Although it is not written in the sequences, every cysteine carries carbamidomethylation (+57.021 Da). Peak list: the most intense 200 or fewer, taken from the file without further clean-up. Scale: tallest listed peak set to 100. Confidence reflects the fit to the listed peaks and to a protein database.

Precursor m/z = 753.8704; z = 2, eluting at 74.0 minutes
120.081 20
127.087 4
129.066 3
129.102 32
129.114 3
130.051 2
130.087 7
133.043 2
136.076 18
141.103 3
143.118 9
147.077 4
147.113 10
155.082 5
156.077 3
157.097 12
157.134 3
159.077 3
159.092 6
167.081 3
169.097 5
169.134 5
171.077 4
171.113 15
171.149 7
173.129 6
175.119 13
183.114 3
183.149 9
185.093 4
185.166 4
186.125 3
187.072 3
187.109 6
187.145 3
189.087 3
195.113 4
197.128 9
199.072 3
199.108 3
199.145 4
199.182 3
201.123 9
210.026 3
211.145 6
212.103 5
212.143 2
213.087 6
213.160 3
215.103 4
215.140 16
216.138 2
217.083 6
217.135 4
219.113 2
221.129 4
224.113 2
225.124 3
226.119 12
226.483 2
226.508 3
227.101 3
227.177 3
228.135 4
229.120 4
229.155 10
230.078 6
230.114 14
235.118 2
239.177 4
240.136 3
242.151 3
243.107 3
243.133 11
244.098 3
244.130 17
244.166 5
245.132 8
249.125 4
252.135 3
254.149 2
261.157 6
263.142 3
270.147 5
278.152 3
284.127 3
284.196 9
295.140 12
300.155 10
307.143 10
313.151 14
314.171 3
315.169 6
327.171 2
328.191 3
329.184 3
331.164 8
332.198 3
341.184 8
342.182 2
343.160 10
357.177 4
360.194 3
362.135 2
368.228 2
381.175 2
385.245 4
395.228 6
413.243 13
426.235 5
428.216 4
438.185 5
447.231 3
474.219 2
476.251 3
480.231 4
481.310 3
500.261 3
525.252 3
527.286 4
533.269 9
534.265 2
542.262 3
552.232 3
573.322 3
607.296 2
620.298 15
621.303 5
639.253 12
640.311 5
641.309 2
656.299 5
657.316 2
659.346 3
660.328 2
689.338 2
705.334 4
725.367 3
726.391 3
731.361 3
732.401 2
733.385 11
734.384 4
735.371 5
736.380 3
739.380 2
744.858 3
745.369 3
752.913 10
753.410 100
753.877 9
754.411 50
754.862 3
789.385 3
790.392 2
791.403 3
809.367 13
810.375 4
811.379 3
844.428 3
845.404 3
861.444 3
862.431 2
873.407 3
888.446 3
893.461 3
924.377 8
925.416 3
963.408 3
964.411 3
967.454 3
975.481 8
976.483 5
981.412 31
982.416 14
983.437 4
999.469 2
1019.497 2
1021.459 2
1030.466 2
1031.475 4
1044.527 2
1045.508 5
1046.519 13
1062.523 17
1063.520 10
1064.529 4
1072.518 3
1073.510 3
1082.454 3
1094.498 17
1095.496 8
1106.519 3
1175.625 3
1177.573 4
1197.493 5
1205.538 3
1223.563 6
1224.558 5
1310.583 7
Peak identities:
| m/z | ion |
|---|---|
| 147.113 | y1 |
| 307.143 | y2 |
| 438.185 | y3 |
| 552.232 | y4 |
| 639.253 | y5 |
| 809.367 | y7 |
| 924.377 | y8 |
| 981.412 | y9 |
| 1094.498 | y10 |
| 1223.563 | y11 |
| 171.113 | b2 |
| 284.196 | b3 |
| 413.243 | b4 |
| 129.102 | y1-H2O |
| 130.087 | y1-NH3 |
| 963.408 | y9-H2O |
| 1205.538 | y11-H2O |
| 395.228 | b4-H2O |
| 143.118 | a2 |
| 385.245 | a4 |
| 744.858 | precursor-H2O++ |
| 745.369 | precursor-NH3++ |
| 230.078 | int GN[+0.9840]G |
| 300.155 | int GIE |
| 315.169 | int ISN |
| 343.160 | int LGN[+0.9840]G |
| 133.043 | imm C(cam) |
| 810.375 | y7 iso1 |
| 811.379 | y7 iso2 |
| 964.411 | y9-H2O iso1 |
| 982.416 | y9 iso1 |
| 1095.496 | y10 iso1 |
| 1224.558 | y11 iso1 |
First choice: LGIELGN[+0.9840]GISNMCK
Assignment confidence: almost certain, 99%
Modified residues: deamidation on N7 | Bonds covered: 11 of 13 | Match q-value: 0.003 | Order not fixed by the main ion series: L1-G2, G8-I9

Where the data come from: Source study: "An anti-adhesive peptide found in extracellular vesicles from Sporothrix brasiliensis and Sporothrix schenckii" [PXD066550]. The sample derives from Sporothrix sp. Protease used: trypsin. Fragment spectra were generated by HCD and measured on Orbitrap Exploris 480.